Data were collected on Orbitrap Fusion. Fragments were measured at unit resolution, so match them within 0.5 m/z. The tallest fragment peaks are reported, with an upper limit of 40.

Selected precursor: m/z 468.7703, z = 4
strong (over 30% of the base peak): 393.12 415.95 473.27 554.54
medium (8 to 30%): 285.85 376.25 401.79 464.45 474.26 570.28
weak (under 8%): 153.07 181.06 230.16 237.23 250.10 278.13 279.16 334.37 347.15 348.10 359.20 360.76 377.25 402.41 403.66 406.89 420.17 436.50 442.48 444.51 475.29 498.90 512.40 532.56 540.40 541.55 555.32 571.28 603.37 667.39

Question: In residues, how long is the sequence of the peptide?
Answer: 11 residues long.

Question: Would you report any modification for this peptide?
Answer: Yes (a TMT 6/10/11-plex tag on the N-terminus, a TMT 6/10/11-plex tag on K4, phosphorylation on T7 and a TMT 6/10/11-plex tag on K11).

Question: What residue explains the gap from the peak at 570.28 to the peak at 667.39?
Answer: Taking the difference yields 97.11, in agreement with proline (P), residue mass 97.05.

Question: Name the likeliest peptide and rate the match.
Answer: [+229.1629]-EGGK[+229.1629]PPT[+79.9663]PPPK[+229.1629] (prob. 99%)

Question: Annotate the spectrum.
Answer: y1 376.25, y3 570.28, y3++ 285.85, y4 667.39, b4++ 415.95, b7-H3PO4++ 554.54, y1 isotope 377.25, y3 isotope 571.28

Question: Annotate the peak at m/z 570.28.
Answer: For m/z 570.28, the assignment is y3: the last 3 residues (PPK), charge 1+.